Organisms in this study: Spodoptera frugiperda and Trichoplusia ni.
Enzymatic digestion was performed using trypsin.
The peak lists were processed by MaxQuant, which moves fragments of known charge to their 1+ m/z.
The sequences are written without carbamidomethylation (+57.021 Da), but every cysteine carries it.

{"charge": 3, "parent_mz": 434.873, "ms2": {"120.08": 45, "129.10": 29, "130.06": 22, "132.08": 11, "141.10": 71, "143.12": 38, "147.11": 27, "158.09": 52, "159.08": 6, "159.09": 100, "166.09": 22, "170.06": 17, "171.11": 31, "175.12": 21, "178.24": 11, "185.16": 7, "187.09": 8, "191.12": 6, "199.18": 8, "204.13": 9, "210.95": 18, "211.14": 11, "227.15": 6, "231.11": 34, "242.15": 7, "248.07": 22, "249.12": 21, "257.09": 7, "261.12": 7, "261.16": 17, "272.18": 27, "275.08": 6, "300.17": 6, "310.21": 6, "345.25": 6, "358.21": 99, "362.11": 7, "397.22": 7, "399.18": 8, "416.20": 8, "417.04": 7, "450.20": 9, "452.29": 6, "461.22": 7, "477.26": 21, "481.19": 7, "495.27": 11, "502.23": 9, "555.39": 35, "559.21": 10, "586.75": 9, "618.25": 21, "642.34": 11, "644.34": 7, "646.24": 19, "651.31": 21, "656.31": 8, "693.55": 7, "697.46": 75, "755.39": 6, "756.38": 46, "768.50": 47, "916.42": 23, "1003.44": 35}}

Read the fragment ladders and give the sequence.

Precursor m/z = 434.873, charge = 3+, neutral mass = 1301.597 Da.

y fragments, read from the C-terminus, starting with one water and one proton (19.018):
y1 147.11: +128.09 = K
y2 261.16: +114.05 = N
y3 358.21: +97.05 = P
y4 495.27: +137.06 = H
y5 642.34: +147.07 = F
y6 756.38: +114.04 = N
y7 916.42: +160.04 = C(+57.02)
y8 1003.44: +87.02 = S
From: last y ion; to: whole peptide (MH+); difference: 299.16 = a mass that would fit L/I + W

From these steps alone: <299.16>SCNFHPNK.

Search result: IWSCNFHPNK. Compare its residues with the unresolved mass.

The gap of 299.16 is IW, calculated 299.163.
Calculated mass 1301.598 Da; observed 1301.597 Da.

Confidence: 0.99
Peak assignments: 147.11: y1+, 261.16: y2+, 358.21: y3+, 495.27: y4+, 642.34: y5+, 756.38: y6+, 916.42: y7+, 1003.44: y8+, 502.23: y8++, 300.17: b2+, 129.10: y1-H2O+, 477.26: y4-H2O+, 450.20: y7-NH3++, 586.75: y9-NH3++, 272.18: a2+, 362.11: SCN internal, 399.18: NFH internal, 559.21: CNFH internal, 120.08: immonium F, 159.09: immonium W